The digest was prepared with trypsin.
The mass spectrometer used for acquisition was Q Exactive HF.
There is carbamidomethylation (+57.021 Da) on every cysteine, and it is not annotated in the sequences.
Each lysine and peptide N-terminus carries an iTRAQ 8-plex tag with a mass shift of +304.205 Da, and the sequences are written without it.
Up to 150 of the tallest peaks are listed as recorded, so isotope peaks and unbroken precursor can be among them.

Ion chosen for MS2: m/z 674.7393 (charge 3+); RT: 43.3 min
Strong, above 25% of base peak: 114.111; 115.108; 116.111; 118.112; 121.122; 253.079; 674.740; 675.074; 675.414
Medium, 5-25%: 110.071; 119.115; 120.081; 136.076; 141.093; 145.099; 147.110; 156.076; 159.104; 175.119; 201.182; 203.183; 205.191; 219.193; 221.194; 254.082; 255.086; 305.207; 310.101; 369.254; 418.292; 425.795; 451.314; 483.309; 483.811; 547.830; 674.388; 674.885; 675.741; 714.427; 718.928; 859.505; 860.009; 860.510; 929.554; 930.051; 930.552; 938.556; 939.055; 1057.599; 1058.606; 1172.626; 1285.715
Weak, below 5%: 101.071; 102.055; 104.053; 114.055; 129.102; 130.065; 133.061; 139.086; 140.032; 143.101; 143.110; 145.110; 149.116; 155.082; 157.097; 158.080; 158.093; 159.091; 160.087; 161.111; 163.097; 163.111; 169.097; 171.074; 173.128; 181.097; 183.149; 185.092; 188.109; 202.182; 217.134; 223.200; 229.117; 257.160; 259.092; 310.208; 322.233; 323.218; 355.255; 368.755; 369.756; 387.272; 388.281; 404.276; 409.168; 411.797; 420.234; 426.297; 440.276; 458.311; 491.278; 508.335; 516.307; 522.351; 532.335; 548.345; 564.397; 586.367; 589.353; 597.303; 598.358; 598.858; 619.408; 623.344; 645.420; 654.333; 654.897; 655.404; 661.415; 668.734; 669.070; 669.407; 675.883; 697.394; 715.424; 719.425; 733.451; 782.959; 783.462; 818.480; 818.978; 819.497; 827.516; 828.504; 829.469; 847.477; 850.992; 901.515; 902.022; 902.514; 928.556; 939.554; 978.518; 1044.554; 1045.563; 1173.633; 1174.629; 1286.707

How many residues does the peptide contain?
It has 12 residues.

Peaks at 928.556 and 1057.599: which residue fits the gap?
The two peaks differ by 129.043; this matches glutamate (E), residue mass 129.043.

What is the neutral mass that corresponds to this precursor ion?
2021.196 Da, where the mass equals 3 times (m/z − 1.00728).

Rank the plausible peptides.
KIDETLQQALVR, probability 99%

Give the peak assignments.
101.071	immonium Q
102.055	immonium E
114.111	reporter ion
115.108	reporter ion
116.111	reporter ion
118.112	reporter ion
119.115	reporter ion
121.122	reporter ion
158.093	y1-NH3
175.119	y1
257.160	y2-NH3
369.254	b1^2+
369.756	b1^2+ 13C
387.272	y3
425.795	b2^2+
426.297	b2^2+ 13C
458.311	y4
483.309	b3^2+
483.811	b3^2+ 13C
547.830	b4^2+
586.367	y5
589.353	b5-H2O^2+
598.358	b5^2+
598.858	b5^2+ 13C
654.897	b6^2+
655.404	b6^2+ 13C
668.734	prec-H2O^3+
669.070	prec-H2O^3+ 13C
669.407	prec-H2O^3+ 13C2
674.740	prec^3+
675.074	prec^3+ 13C
675.414	prec^3+ 13C2
697.394	y6-NH3
714.427	y6
715.424	y6 13C
718.928	b7^2+
719.425	b7^2+ 13C
782.959	b8^2+
783.462	b8^2+ 13C
818.480	b9^2+
818.978	b9^2+ 13C
827.516	y7
928.556	y8
1057.599	y9
1058.606	y9 13C
1172.626	y10
1173.633	y10 13C
1174.629	y10 13C2
1285.715	y11
1286.707	y11 13C

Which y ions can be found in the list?
y1, y3, y4, y5, y6, y7, y8, y9, y10 and y11.